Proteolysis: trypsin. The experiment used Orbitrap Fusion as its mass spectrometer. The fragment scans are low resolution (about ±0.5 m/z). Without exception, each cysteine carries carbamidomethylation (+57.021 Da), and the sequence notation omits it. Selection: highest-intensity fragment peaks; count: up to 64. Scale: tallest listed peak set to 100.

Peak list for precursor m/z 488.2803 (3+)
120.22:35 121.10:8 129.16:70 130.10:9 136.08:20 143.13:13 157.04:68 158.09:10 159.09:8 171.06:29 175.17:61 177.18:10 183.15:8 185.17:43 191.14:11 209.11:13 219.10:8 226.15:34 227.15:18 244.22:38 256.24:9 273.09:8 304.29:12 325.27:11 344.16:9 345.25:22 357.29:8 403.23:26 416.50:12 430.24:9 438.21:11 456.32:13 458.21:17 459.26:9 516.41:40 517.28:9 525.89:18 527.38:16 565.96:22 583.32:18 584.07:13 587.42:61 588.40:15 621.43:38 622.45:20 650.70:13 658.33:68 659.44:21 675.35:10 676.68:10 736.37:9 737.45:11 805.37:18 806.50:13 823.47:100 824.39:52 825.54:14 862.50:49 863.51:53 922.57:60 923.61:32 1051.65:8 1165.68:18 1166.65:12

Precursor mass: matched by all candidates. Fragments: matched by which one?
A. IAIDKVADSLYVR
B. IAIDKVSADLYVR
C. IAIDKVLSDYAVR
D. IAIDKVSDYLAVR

D
Tally of matched b and y ions: 9 for A, 10 for B, 9 for C and 12 for D.

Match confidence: 99%
Ion assignments: imm(Y) (136.08); a2 or y1-18 (157.04); y1 (175.17); b2 (185.17); y2-18 (256.24); y3 (345.25); y7-18^2 (403.23); y4 (458.21); y9^2 (525.89); y10^2 (583.32); y5 (621.43); y12^2 (675.35); y6 (736.37); y7 (823.47); y7 M+1 (824.39); y8 (922.57); y8 M+1 (923.61); y10 (1165.68); y10 M+1 (1166.65)